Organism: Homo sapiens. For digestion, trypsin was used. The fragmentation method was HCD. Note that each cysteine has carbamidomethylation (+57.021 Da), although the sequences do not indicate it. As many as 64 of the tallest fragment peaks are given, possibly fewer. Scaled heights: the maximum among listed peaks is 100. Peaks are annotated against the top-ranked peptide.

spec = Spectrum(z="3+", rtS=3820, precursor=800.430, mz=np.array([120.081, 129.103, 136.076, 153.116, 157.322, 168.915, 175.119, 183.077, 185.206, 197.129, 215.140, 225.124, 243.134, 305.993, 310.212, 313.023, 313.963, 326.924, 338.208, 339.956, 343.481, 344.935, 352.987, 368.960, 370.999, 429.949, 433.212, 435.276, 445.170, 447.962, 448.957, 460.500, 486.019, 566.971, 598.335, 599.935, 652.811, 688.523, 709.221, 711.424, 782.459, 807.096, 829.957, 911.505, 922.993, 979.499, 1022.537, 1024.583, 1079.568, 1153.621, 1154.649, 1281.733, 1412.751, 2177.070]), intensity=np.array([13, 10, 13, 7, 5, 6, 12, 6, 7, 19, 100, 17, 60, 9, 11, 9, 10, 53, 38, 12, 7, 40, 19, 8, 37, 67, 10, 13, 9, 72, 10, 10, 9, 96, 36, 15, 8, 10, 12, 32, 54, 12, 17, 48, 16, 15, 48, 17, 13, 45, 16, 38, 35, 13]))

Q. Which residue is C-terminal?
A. That is arginine (R).

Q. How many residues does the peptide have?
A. Peptide length = 20 residues.

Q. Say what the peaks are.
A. 175.119 = y(1) +R | 435.276 = y(3) +FL | 598.335 = y(4) +Y | 711.424 = y(5) +L | 782.459 = y(6) +A | 911.505 = y(7) +E | 1024.583 = y(8) +L | 1153.621 = y(9) +E | 1281.733 = y(10) +K | 1412.751 = y(11) +M | 829.957 = y(13) 2+ +FV | 922.993 = y(15) 2+ +GE | 1022.537 = y(17) 2+ +AQ | 243.134 = b(2) +EL | 225.124 = b(2)-H2O | 338.208 = b(3)-H2O | 215.140 = a(2) | 433.212 = internal-GEFV | 120.081 = Imm-F | 136.076 = Imm-Y

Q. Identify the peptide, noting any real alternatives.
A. ELIAQGEFVMKELEALYFLR (near certain, 99%)

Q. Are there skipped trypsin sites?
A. The count is 1, after K11.

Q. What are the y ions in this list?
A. y1, y3, y4, y5, y6, y7, y8, y9, y10, y11, y13, y15 and y17.